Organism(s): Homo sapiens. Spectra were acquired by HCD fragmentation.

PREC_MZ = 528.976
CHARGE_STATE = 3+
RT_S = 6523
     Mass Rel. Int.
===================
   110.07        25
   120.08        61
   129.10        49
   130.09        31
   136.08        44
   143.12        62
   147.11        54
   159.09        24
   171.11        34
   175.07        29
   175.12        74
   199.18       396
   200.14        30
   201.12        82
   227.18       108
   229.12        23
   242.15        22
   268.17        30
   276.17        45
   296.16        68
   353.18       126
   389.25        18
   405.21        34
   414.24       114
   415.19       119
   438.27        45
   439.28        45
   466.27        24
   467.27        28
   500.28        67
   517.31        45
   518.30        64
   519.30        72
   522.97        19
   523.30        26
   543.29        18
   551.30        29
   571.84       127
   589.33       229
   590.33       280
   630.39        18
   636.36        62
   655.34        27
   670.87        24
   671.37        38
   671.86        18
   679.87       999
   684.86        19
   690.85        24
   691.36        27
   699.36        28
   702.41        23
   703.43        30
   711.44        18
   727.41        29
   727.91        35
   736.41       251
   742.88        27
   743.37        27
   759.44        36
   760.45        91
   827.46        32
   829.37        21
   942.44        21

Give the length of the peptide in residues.
It contains 13 residues.

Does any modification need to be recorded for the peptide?
The answer is no.

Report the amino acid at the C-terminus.
Arginine, symbol R.

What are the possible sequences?
LLSELRNEIQTLR
Estimated probability: 0.99
Alternative assignments: none in contention

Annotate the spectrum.
175.12: y1
389.25: y3
517.31: y4
630.39: y5
759.44: y6
571.84: y9^2
636.36: y10^2
679.87: y11^2
736.41: y12^2
227.18: b2
500.28: y4-17
670.87: y11-18^2
727.41: y12-18^2
199.18: a2
522.97: parent-18^3
201.12: int. LS
242.15: int. IQ
523.30: parent-18^3+i
671.37: y11-18^2+i
727.91: y12-18^2+i

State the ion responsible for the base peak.
For m/z 679.87, the assignment is y11^2: the last 11 residues (SELRNEIQTLR), charge 2+.

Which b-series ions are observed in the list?
b2.

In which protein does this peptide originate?
Kinesin-like protein KIF15 (KIF15, Q9NS87), residues 489 to 501.

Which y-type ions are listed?
y1, y3, y4, y5, y6, y9, y10, y11 and y12.